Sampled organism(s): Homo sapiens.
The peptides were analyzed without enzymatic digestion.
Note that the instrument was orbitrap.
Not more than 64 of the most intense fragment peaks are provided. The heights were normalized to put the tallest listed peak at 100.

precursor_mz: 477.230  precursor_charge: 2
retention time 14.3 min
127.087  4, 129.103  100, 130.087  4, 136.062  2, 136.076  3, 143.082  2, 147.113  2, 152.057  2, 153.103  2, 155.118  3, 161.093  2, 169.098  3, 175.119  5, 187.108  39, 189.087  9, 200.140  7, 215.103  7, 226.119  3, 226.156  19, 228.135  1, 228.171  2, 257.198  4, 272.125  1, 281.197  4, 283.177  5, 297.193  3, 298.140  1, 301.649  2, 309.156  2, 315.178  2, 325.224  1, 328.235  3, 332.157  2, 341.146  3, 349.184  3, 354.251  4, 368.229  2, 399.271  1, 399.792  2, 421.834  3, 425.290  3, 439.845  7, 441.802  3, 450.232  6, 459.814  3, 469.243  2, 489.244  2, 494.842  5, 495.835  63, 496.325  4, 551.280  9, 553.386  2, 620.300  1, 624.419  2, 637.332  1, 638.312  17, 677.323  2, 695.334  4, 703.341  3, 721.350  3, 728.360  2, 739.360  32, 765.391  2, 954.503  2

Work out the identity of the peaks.
y1 = 175.119, y3 = 349.184, y4 = 450.232, y5 = 551.280, y6 = 638.312, y7 = 739.360, b2 = 215.103, y3-NH3 = 332.157, y6-H2O = 620.300, y7-H2O = 721.350, b3-H2O = 298.140, a2 = 187.108

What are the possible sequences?
DVTSTTSSR 99%

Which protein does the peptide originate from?
Zinc finger CCCH-type antiviral protein 1 (ZC3HAV1, Q7Z2W4), residues 495 to 503.

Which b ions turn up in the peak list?
b2.

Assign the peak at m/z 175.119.
The peak at m/z 175.119 is y1: the last residue (R), charge 1+.